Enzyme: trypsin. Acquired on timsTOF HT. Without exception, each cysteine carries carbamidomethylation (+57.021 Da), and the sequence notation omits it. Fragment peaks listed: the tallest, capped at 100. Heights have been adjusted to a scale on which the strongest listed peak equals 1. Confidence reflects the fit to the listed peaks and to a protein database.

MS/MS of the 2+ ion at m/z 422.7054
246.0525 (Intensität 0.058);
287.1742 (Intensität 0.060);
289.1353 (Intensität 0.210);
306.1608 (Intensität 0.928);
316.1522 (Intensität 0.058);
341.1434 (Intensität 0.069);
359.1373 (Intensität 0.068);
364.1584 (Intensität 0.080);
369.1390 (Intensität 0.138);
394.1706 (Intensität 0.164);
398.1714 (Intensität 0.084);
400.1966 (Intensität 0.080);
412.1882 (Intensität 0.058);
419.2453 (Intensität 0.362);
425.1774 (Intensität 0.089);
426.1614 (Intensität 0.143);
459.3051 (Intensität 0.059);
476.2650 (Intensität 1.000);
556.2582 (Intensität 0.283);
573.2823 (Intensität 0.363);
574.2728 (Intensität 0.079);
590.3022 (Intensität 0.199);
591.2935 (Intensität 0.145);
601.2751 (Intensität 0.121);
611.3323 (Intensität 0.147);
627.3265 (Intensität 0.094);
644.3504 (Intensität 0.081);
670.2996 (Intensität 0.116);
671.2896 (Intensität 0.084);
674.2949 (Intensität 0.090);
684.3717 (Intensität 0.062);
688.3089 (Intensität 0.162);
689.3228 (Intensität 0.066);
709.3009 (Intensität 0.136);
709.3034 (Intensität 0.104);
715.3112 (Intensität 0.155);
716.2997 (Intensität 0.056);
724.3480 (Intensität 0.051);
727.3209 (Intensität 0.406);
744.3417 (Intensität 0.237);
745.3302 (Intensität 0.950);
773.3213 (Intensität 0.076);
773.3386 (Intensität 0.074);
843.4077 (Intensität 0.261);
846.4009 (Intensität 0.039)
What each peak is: y2 +MR (306.1608) | y3 +I (419.2453) | y4 +G (476.2650) | y5 +D (591.2935) | y6 +N[Ammonia-loss] (688.3089) | y7 +G (745.3302) | b4 (369.1390) | b5 +G (426.1614) | y2-NH3 (289.1353) | y5-H2O (573.2823) | y5-NH3 (574.2728) | y6-NH3 (671.2896) | y7-H2O (727.3209) | y7-H2O++ (364.1584) | a4 (341.1434)
Sequence: VGN[Ammonia-loss]DGIMR
Probability correct: 75%
Observed mass: 843.396 Da